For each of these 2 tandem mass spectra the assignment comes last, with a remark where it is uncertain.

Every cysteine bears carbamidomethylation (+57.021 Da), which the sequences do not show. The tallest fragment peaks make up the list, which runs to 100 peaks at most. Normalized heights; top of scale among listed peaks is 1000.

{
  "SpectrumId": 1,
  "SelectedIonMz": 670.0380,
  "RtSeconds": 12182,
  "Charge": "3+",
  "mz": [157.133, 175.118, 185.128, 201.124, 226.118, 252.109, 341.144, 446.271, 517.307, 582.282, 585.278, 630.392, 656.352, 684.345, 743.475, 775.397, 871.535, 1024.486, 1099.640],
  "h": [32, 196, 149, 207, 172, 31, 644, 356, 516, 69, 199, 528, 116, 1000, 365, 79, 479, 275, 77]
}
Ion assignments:
| m/z | ion |
|---|---|
| 175.118 | y1 |
| 446.271 | y4 |
| 517.307 | y5 |
| 630.392 | y6 |
| 743.475 | y7 |
| 871.535 | y8 |
| 1099.640 | y10 |
| 252.109 | b2 |
| 585.278 | b5 |
| 684.345 | b6 |
| 1024.486 | b9 |
| 656.352 | a6 |
| 157.133 | int(LA-CO) |
| 185.128 | int(LA) |
| 226.118 | int(PQ) |
| 341.144 | int(PQD) |
Leading candidate: HNIGYVPQDIQLLAGTLR
Confidence in the match: 0.50
Other possibilities: HNLGYVPQDIQLLAGTLR (confidence 0.50)
Observed mass: 2007.092 Da

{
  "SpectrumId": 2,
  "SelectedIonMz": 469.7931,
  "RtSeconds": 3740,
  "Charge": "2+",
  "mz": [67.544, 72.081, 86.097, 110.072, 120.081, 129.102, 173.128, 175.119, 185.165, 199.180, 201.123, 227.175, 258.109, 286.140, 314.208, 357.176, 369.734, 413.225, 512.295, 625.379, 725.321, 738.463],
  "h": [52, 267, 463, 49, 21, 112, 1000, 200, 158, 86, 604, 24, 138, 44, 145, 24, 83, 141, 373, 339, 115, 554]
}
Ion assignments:
| m/z | ion |
|---|---|
| 175.119 | y1 |
| 413.225 | y3 |
| 512.295 | y4 |
| 625.379 | y5 |
| 738.463 | y6 |
| 369.734 | y6²⁺ |
| 201.123 | b2 |
| 314.208 | b3 |
| 173.128 | a2 |
| 199.180 | int(LL-CO) |
| 227.175 | int(LL) |
| 72.081 | immonium V |
| 86.097 | immonium L/I |
| 110.072 | immonium H |
Leading candidate: TVLLVTHR
Confidence in the match: 0.99
Other possibilities: -
PTMs: none | Theoretical neutral mass: 937.5709 Da | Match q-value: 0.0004 | Observed mass: 937.572 Da | Stretches of unproven order: T1-V2, T6-H7

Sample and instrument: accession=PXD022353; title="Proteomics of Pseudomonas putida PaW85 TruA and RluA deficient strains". The analysed material came from Pseudomonas putida KT2440. Digested with trypsin. Analysis was carried out on LTQ Orbitrap XL.